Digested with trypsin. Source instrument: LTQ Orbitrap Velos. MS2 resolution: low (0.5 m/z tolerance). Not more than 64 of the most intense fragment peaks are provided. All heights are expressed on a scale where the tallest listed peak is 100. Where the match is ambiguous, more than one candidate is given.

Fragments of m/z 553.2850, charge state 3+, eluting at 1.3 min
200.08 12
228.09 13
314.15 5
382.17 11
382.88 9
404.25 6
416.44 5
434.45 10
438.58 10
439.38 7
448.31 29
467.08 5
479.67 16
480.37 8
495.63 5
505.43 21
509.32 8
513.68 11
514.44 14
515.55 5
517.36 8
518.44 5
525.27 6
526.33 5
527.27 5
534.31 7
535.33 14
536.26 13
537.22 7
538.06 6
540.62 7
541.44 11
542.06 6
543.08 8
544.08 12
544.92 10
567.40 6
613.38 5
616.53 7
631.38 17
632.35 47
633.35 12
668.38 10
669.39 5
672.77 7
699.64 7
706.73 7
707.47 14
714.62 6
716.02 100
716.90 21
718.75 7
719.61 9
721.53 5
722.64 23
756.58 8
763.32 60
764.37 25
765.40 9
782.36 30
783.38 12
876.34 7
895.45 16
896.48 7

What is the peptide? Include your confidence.
NLPIETNIMDLDAAK (firm, 99%)

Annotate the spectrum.
404.25	y4
517.36	y5
632.35	y6
763.32	y7
382.17	y7^2
876.34	y8
438.58	y8^2
495.63	y9^2
716.02	y13^2
228.09	b2
567.40	b5
668.38	b6
782.36	b7
895.45	b8
448.31	b8^2
513.68	b9^2
200.08	a2 or y2-H2O
633.35	y6 iso1
669.39	b6 iso1
783.38	b7 iso1
896.48	b8 iso1

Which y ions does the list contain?
y4, y5, y6, y7, y8, y9 and y13.

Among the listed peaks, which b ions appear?
b2, b5, b6, b7, b8 and b9.